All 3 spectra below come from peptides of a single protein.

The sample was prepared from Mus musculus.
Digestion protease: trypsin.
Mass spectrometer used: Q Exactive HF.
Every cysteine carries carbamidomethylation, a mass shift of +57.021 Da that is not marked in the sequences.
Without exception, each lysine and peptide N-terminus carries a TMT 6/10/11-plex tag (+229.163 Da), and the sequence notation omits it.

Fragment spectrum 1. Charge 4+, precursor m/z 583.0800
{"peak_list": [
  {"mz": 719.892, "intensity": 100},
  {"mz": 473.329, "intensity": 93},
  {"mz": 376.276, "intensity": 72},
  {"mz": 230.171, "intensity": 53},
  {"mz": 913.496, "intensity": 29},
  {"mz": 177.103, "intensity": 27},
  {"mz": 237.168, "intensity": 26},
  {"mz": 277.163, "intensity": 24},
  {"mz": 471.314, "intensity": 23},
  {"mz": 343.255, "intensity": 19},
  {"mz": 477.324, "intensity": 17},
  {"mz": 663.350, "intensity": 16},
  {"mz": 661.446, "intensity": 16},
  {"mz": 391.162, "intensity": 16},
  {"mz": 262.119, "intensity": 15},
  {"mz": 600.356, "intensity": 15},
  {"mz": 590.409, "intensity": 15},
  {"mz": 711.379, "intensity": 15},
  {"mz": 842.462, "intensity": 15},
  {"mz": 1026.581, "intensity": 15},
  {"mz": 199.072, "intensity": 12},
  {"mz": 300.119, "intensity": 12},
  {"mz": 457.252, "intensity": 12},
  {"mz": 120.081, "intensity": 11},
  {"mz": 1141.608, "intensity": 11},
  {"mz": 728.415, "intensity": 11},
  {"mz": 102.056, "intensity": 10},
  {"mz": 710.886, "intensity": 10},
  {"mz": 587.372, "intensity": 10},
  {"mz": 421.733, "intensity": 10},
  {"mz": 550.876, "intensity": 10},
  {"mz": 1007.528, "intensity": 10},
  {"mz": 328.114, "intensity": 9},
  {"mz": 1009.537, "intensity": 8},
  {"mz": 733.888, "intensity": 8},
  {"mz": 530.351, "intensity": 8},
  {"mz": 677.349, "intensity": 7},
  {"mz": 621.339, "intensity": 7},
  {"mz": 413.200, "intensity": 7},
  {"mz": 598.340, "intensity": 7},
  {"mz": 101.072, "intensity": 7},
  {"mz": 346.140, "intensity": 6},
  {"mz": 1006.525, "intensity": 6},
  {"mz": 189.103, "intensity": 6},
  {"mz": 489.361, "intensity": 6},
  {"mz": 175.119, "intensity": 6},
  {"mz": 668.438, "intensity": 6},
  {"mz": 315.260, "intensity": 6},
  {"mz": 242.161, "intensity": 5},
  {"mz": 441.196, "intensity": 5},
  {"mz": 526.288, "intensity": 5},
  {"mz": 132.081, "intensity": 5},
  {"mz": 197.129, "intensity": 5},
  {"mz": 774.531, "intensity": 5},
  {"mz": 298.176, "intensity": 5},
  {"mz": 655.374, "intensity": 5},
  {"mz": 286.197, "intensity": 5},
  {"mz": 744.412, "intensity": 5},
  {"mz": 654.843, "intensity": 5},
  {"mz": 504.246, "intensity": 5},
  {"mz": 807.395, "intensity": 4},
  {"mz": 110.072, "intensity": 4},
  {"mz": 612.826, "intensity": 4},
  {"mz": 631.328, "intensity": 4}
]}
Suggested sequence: LQEQNAIDM(+15.99)EIIVNPK - 0.99
Assigned peaks: imm(Q) at 101.072; imm(E) at 102.056; cleaved tag at 230.171; y2++ at 237.168; a1+ at 315.260; b1+ at 343.255; y1+ at 376.276; b2+ at 471.314; y2+ at 473.329; y3+ at 587.372; b3+ at 600.356; b4+ at 728.415; b5+ at 842.462; b6+ at 913.496; b7+ at 1026.581; b8+ at 1141.608

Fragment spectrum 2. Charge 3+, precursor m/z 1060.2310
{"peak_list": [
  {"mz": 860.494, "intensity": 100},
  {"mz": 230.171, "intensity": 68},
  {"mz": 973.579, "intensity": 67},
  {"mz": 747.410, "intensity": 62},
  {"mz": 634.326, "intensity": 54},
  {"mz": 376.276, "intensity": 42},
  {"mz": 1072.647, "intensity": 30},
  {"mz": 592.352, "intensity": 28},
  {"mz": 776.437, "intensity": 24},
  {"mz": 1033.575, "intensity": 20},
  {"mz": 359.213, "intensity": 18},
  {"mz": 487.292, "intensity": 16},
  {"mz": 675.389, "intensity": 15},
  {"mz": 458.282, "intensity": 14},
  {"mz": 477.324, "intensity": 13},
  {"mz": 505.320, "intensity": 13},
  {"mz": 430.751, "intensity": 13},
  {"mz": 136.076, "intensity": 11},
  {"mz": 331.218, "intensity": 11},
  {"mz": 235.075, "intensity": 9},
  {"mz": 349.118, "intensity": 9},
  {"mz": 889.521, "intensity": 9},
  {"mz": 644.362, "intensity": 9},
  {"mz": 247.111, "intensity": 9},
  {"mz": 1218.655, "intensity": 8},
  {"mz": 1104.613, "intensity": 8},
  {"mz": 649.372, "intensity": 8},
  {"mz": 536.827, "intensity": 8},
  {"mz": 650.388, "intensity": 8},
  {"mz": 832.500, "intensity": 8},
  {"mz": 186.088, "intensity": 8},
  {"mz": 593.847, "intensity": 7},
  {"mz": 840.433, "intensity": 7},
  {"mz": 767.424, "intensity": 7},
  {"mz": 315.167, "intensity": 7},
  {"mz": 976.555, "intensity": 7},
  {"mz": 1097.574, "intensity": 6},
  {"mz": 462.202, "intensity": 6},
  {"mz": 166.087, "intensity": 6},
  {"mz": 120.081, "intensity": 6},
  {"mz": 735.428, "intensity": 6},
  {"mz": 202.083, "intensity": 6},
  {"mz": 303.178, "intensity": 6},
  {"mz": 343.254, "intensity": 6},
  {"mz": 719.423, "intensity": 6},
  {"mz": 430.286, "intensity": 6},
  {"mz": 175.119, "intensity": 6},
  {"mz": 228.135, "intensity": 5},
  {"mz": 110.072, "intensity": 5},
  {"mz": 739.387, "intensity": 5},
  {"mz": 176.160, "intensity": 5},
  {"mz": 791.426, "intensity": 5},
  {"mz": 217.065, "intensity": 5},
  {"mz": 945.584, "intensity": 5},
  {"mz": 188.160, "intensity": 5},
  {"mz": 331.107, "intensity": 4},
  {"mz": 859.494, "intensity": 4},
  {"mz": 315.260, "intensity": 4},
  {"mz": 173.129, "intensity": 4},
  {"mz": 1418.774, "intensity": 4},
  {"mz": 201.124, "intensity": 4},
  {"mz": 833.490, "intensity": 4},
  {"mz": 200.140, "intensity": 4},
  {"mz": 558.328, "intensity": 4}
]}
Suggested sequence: TTSDLLLVM(+15.99)SNLYSLNAGSLTM(+15.99)SEK - 0.99
Assigned peaks: imm(Y) at 136.076; SL-CO internal at 173.129; NA internal at 186.088; NL-CO internal at 200.140; SL internal at 201.124; SN internal at 202.083; M(+15.99)S-H2O internal at 217.065; NL internal at 228.135; cleaved tag at 230.171; M(+15.99)S internal at 235.075; VM(+15.99) internal at 247.111; SNL internal at 315.167; M(+15.99)SN-H2O internal at 331.107; b1+ at 331.218; M(+15.99)SN internal at 349.118; y1+ at 376.276; M(+15.99)SNL internal at 462.202; y2+ at 505.320; y3+ at 592.352; b4+ at 634.326; y4-CH4SO+ at 675.389; y4+ at 739.387; b5+ at 747.410; y5-CH4SO+ at 776.437; a6+ at 832.500; y5+ at 840.433; b6+ at 860.494; y6-CH4SO+ at 889.521; a7+ at 945.584; b7+ at 973.579; y7-CH4SO+ at 976.555; y8-CH4SO+ at 1033.575; b8+ at 1072.647; y8+ at 1097.574; y9-CH4SO+ at 1104.613; y10-CH4SO+ at 1218.655; y12-CH4SO+ at 1418.774

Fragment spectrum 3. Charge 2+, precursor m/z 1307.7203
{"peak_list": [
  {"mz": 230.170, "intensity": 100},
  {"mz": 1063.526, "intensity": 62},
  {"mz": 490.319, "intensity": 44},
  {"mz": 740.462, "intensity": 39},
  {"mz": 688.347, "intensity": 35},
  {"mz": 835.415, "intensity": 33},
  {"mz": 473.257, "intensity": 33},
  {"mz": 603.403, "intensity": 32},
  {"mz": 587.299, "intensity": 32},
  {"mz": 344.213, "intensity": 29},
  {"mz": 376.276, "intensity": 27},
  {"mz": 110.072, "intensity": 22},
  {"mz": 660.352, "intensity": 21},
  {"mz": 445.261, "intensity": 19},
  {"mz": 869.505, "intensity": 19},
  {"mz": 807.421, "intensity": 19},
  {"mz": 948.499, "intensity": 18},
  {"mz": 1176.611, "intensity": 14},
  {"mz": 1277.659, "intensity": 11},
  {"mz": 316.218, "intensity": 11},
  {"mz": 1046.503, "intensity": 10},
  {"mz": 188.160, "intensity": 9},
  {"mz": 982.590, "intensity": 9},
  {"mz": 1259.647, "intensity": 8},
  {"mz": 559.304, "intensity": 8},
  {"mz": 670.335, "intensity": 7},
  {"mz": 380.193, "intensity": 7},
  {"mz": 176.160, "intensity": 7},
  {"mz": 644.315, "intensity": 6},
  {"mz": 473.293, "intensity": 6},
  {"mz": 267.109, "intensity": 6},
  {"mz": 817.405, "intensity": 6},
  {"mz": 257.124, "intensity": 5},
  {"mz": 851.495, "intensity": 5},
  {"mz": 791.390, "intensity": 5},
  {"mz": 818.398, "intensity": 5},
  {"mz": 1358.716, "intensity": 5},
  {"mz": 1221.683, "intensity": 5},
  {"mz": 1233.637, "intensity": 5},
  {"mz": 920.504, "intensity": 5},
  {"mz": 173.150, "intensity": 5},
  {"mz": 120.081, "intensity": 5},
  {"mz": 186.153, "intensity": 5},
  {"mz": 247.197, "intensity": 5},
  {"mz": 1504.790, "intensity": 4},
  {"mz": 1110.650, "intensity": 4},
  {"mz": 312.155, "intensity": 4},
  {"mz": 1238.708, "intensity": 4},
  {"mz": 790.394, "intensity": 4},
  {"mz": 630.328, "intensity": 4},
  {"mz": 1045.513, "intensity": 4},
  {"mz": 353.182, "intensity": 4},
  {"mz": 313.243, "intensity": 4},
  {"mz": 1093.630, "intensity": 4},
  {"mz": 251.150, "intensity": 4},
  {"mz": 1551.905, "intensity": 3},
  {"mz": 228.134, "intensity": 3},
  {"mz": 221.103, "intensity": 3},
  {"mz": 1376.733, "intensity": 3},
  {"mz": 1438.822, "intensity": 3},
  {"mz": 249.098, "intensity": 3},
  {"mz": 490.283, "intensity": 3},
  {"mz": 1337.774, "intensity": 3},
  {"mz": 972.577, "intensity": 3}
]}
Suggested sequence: NENTFLDLTVQQIEHLNK - 0.99
Assigned peaks: imm(H) at 110.072; imm(F) at 120.081; VQ internal at 228.134; cleaved tag at 230.170; EH-H2O internal at 249.098; HL internal at 251.150; QQ internal at 257.124; EH internal at 267.109; a1+ at 316.218; b1+ at 344.213; y1+ at 376.276; IEH internal at 380.193; a2+ at 445.261; b2+ at 473.257; y2-NH3+ at 473.293; y2+ at 490.319; a3+ at 559.304; b3+ at 587.299; y3+ at 603.403; a4+ at 660.352; b4-H2O+ at 670.335; b4+ at 688.347; y4+ at 740.462; a5+ at 807.421; b5-H2O+ at 817.405; b5+ at 835.415; y5-H2O+ at 851.495; y5+ at 869.505; a6+ at 920.504; b6+ at 948.499; y6+ at 982.590; b7-H2O+ at 1045.513; b7-NH3+ at 1046.503; b7+ at 1063.526; y7-NH3+ at 1093.630; y7+ at 1110.650; b8+ at 1176.611; y8-NH3+ at 1221.683; y8+ at 1238.708; b9-H2O+ at 1259.647; b9+ at 1277.659; y9+ at 1337.774; b10-H2O+ at 1358.716; b10+ at 1376.733; y10+ at 1438.822; b11+ at 1504.790; y11+ at 1551.905

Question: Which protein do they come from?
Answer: UTP--glucose-1-phosphate uridylyltransferase (Ugp2, Q91ZJ5).

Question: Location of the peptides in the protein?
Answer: NENTFLDLTVQQIEHLNK (134-151), LQEQNAIDMEIIVNPK (342-357), TTSDLLLVMSNLYSLNAGSLTMSEK (397-421).

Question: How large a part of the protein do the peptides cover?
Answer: Together they cover 59 out of 508 residues (12%).